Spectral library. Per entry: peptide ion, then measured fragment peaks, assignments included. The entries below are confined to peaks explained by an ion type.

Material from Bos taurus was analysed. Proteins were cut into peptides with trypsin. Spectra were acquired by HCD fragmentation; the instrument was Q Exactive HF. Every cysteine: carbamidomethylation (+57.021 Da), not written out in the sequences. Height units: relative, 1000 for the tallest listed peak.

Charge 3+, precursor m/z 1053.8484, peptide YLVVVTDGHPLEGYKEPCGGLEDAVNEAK
<peaks>
1543.76 | 124 "b14"
1359.61 | 541 "y13"
1343.12 | 87 "y25^2"
1293.58 | 88 "y24^2"
1243.08 | 87 "y23^2"
1102.55 | 113 "y11"
1088.50 | 109 "y20^2"
984.50 | 178 "b9"
875.41 | 88 "y8"
836.46 | 131 "b15^2"
680.32 | 156 "y13^2"
631.34 | 199 "y6"
574.36 | 109 "b5"
475.29 | 389 "b4"
461.24 | 101 "y4"
447.30 | 161 "a4"
376.22 | 823 "b3"
277.15 | 1000 "b2"
249.16 | 729 "a2"
218.15 | 166 "y2"
147.11 | 86 "y1"
</peaks>
Estimated probability: 0.99

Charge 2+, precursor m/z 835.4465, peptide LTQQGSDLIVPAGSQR
<peaks>
1327.68 | 62 "y13"
1199.63 | 214 "y12"
1142.61 | 57 "y11"
1055.57 | 122 "b10"
940.55 | 57 "y9"
843.43 | 72 "b8"
827.47 | 127 "y8"
825.41 | 49 "b8-H2O"
714.39 | 395 "y7"
615.32 | 1000 "y6"
598.29 | 66 "b6-NH3"
447.23 | 63 "y4"
390.21 | 43 "y3"
325.19 | 90 "b3-H2O"
257.12 | 49 "int(QQ)"
226.12 | 65 "int(PAG)"
215.14 | 48 "b2"
197.13 | 93 "b2-H2O"
175.12 | 61 "y1"
</peaks>
Estimated probability: 0.99